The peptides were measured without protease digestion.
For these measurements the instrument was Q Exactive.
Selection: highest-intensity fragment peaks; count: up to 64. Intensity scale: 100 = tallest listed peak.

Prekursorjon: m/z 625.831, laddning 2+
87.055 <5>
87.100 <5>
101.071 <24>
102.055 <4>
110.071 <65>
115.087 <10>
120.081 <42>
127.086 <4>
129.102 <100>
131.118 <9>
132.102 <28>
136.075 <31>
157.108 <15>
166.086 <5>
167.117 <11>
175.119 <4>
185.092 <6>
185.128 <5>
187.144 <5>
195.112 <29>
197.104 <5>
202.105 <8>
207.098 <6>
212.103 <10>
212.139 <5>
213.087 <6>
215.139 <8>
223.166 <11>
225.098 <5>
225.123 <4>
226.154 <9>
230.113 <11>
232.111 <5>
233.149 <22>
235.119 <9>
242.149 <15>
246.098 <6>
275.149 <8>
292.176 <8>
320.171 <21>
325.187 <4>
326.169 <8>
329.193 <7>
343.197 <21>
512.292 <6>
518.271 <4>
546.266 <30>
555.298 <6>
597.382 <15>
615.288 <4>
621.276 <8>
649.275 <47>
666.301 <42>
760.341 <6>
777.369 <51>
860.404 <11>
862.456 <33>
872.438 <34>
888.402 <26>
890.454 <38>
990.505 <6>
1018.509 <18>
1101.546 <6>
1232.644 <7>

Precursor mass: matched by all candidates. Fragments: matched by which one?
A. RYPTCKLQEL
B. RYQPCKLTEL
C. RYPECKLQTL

The answer is C.

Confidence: high
Peak labels:
132.10 → y1
233.15 → y2
320.17 → b2
546.27 → b4
649.28 → b5
777.37 → b6
890.45 → b7
1018.51 → b8
215.14 → y2-H2O
343.20 → y3-H2O
760.34 → b6-NH3
872.44 → b7-H2O
1101.55 → b9-H2O
292.18 → a2
518.27 → a4
621.28 → a5
862.46 → a7
101.07 → immonium Q
102.06 → immonium E
136.08 → immonium Y